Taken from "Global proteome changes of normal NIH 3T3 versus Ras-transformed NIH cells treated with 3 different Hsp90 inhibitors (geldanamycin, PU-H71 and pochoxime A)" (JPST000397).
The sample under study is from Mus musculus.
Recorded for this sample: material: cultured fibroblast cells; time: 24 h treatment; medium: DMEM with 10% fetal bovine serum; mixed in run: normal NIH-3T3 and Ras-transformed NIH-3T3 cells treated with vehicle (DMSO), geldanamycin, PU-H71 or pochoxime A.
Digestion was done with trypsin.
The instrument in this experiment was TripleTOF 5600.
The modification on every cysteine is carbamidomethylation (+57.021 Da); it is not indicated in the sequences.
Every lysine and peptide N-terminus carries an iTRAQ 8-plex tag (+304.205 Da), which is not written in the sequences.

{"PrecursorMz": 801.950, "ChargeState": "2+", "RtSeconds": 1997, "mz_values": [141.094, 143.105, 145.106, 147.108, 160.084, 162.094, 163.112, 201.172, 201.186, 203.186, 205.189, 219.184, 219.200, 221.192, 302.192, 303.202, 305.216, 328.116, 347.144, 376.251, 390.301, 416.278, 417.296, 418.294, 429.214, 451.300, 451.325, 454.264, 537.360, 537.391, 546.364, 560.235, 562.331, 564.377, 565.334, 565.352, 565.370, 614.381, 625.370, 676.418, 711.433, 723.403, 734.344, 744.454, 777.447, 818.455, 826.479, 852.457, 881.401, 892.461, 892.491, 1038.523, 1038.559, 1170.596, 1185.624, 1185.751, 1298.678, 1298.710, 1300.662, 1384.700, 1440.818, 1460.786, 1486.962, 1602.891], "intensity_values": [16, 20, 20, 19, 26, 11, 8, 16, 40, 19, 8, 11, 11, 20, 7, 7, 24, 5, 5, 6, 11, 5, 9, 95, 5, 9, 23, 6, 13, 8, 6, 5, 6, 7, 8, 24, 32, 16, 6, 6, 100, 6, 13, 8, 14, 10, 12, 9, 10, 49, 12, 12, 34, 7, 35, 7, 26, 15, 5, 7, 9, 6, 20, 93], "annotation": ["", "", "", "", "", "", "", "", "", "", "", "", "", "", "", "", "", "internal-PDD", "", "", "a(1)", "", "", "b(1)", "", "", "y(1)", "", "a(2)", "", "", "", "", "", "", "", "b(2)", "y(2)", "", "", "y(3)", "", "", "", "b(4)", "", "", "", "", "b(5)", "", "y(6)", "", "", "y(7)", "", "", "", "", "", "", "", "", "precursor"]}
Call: LFPDDPYK 99%
Matched intensity: 45%; Bonds covered: 6 of 7; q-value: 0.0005; Protein: Glutathione S-transferase omega-1 (Gsto1, O09131); Protein positions: 102-109; Species: Mus musculus; Precursor neutral mass: 1601.885 Da; Residues whose order the peaks leave open: P3-D4